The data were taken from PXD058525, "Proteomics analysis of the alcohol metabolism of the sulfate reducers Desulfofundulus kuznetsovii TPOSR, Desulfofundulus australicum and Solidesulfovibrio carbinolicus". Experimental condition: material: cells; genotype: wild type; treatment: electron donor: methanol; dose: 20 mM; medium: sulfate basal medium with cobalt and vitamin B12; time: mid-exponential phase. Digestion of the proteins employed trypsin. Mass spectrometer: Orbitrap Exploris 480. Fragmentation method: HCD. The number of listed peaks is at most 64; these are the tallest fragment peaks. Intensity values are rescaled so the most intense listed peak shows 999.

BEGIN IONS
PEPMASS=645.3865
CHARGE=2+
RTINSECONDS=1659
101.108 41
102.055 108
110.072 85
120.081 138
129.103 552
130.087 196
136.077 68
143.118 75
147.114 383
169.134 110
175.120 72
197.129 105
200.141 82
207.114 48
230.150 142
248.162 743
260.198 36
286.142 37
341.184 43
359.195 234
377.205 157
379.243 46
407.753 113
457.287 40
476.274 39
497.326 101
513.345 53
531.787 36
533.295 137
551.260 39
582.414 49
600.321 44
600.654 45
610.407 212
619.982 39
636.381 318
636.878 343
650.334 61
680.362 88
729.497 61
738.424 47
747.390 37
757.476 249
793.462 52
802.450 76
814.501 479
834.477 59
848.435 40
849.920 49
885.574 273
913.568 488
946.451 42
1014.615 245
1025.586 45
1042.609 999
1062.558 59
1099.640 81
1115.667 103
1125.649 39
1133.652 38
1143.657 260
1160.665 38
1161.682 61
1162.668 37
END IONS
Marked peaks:
| m/z | ion |
|---|---|
| 147.114 | y(1) |
| 248.162 | y(2) |
| 377.205 | y(3) |
| 476.274 | y(4) |
| 533.295 | y(5) |
| 680.362 | y(6) |
| 1133.652 | y(10) |
| 497.326 | b(4) |
| 610.407 | b(5) |
| 757.476 | b(6) |
| 379.243 | b(6)++ |
| 814.501 | b(7) |
| 407.753 | b(7)++ |
| 913.568 | b(8) |
| 457.287 | b(8)++ |
| 1042.609 | b(9) |
| 1143.657 | b(10) |
| 129.103 | y(1)-H2O |
| 130.087 | y(1)-NH3 |
| 230.150 | y(2)-H2O |
| 359.195 | y(3)-H2O |
| 1025.586 | b(9)-NH3 |
| 1125.649 | b(10)-H2O |
| 582.414 | a(5) |
| 885.574 | a(8) |
| 1014.615 | a(9) |
| 1115.667 | a(10) |
| 636.381 | precursor-H2O++ |
| 636.878 | precursor-NH3++ |
| 286.142 | int. GVE |
| 101.108 | immonium K |
| 102.055 | immonium E |
| 120.081 | immonium F |
Sequences that fit:
1. RVLQLFGVETK | confident
Modifications: none | Calculated mass: 1288.7503 Da | Precursor error: +6.3 ppm | Source protein: Glutamine synthetase type III (C3Y92_15645, A0A4P6HNE3) | Protein positions: 204-214 | Stretches of unproven order: V2-Q4